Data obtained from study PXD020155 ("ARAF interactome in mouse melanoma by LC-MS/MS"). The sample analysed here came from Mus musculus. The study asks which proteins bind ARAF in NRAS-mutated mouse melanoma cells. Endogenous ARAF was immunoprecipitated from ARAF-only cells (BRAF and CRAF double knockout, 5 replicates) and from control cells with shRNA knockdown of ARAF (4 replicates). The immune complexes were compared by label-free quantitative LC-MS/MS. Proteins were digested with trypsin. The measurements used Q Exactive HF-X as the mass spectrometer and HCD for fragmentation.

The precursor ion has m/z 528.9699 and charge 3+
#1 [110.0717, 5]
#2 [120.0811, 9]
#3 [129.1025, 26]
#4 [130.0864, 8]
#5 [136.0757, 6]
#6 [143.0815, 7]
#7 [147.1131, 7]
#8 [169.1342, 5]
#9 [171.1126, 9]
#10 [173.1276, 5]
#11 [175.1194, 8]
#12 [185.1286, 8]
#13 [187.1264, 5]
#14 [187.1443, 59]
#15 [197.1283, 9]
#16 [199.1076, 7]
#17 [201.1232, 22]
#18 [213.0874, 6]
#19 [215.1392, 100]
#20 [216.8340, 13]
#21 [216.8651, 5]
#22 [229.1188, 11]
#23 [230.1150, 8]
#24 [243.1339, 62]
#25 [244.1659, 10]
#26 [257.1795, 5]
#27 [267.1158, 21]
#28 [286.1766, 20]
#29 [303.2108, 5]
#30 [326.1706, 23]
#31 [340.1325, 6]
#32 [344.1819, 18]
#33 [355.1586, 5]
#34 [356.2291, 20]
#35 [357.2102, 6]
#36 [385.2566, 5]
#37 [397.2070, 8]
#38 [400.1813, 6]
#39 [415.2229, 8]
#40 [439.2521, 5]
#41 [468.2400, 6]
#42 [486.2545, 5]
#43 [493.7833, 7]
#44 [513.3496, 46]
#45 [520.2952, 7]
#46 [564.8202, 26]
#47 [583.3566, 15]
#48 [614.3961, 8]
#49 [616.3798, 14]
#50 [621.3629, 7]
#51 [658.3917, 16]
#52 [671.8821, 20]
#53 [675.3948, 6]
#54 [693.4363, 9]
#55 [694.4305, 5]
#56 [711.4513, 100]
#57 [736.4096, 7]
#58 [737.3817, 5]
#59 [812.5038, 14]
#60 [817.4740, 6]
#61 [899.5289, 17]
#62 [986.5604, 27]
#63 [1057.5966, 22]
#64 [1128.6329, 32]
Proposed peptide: IETIAASSTPTPIRK
Assignment confidence: firm, 99%
Mods: none | Calculated mass: 1583.8883 Da | Cleavages seen: 13 of 14 | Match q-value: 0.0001 | From protein: Arf-GAP with GTPase, ANK repeat and PH domain-containing protein 3 (Agap3, Q8VHH5) | Measured neutral mass: 1583.888 Da | Order not shown by the fragments: P12-I13
Labelled peaks: 129.1025 = y1-H2O, 130.0864 = y1-NH3, 143.0815 = int AA, 147.1131 = y1, 171.1126 = int TP-CO, 185.1286 = int IA, 199.1076 = int TP, 215.1392 = a2, 230.1150 = int AAS, 243.1339 = b2, 257.1795 = y4 2+, 286.1766 = int TIA, 303.2108 = y2, 326.1706 = b3-H2O, 344.1819 = b3, 356.2291 = y6 2+, 357.2102 = int TIAA, 397.2070 = int TPTP, 439.2521 = b4-H2O, 493.7833 = y9 2+, 513.3496 = y4, 520.2952 = y10-H2O 2+, 564.8202 = y11 2+, 614.3961 = y5, 621.3629 = y12 2+, 671.8821 = y13 2+, 693.4363 = y6-H2O, 694.4305 = y6-NH3, 711.4513 = y6, 736.4096 = y14 2+, 812.5038 = y7, 899.5289 = y8, 986.5604 = y9, 1057.5966 = y10, 1128.6329 = y11